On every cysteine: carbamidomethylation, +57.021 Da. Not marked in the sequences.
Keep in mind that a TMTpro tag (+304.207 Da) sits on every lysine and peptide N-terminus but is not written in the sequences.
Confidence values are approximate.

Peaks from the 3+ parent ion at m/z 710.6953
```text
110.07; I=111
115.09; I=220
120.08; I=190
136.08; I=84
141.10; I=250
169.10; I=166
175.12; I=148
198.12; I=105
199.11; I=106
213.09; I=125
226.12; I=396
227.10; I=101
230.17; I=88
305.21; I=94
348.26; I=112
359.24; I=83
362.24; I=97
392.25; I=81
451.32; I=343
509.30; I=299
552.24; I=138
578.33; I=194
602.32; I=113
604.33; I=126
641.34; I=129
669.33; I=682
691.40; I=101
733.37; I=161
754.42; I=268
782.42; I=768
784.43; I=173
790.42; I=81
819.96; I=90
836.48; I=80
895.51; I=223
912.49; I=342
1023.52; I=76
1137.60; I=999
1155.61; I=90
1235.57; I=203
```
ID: GFCLIPQQS[Phospho]INEAIR (99%)
Formula: C84[13C]7H150N23[15N]2O29PS
Share of listed intensity explained: 65%
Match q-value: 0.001
Stretches of unproven order: P6-I10, N11-E12, A13-I14
Ion assignments: 120.08: imm F, 175.12: y1, 198.12: PQ-CO internal, 226.12: PQ internal, 305.21: whole tag, 359.24: y3, 362.24: b1, 509.30: b2, 602.32: y5, 641.34: a3, 669.33: b3, 754.42: a4, 782.42: b4, 784.43: y7-H3PO4, 895.51: b5, 912.49: y8-H3PO4, 1137.60: y10-H3PO4, 1235.57: y10

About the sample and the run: In terms of species, the sample is from Rattus norvegicus. Sample conditions: material: hippocampus; time: aged (70 weeks old at start); extract: phosphopeptide enrichment; tmt mix: ethanol gavage and water gavage rats; fraction: 11. The peptides result from digestion with trypsin. MS used: Q Exactive HF.